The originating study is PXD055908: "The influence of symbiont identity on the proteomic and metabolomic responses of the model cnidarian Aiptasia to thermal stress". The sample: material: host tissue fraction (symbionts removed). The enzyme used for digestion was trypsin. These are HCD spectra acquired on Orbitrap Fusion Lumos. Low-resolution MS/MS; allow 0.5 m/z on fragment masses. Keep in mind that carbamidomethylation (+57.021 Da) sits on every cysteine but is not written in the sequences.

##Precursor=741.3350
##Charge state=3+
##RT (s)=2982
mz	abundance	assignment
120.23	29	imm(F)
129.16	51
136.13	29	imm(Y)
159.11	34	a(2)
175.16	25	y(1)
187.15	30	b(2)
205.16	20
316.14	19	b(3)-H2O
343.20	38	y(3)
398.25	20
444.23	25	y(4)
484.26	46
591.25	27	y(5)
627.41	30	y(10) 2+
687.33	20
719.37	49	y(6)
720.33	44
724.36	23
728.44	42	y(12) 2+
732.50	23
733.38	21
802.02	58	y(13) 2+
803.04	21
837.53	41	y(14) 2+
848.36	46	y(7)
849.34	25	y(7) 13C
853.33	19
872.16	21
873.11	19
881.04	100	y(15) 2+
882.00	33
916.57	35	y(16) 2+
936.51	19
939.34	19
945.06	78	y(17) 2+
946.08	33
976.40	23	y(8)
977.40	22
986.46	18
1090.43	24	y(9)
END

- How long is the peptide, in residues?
  Number of residues: 20.

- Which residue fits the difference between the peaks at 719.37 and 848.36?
  The residue matching the gap of 128.99 is glutamate (E), residue mass 129.04.

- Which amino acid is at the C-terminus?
  Arginine, symbol R.

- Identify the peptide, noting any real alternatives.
  GEM[+15.9949]GASAFSDYNKEQFTPAR [confident, 99%]

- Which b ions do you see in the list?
  b2.

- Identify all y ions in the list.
  y1, y3, y4, y5, y6, y7, y8, y9, y10, y12, y13, y14, y15, y16 and y17.

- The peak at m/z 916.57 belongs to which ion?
  That peak, m/z 916.57, is y(16) 2+: the last 16 residues (ASAFSDYNKEQFTPAR), charge 2+.